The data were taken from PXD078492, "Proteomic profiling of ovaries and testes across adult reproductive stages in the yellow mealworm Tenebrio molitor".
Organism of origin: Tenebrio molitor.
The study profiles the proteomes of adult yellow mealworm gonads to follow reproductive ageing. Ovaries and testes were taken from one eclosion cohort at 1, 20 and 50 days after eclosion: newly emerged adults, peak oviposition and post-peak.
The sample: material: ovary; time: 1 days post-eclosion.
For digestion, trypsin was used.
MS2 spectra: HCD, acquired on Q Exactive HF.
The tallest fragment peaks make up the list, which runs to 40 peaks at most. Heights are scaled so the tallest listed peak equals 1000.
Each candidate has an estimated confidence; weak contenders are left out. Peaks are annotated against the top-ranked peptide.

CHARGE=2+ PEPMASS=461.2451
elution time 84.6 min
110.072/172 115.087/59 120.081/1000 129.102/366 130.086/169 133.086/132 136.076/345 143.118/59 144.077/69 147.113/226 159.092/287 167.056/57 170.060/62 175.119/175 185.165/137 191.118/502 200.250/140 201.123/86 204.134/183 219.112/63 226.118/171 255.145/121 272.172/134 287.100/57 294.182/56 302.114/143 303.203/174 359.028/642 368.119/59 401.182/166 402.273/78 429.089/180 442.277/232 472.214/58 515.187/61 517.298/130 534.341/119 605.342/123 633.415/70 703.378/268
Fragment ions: immonium F (120.081) | a(2) (191.118) | y(1)-H2O (129.102) | immonium W (159.092) | y(6) (703.378) | y(1) (147.113) | y(2) (204.134) | y(3) (303.203) | y(1)-NH3 (130.086) | int WDV (401.182) | int WD (302.114) | y(5) (517.298) | y(4) (402.273) | b(2) (219.112)
Interpretation: AFWDVVGK
Estimated probability: 99%
Molecular formula: C45H64N10O11
Calculated monoisotopic mass: 920.4756 Da
Error: +0.0 ppm
Backbone bonds with an ion: 6 of 7
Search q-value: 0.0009
Order taken from the database: A1-F2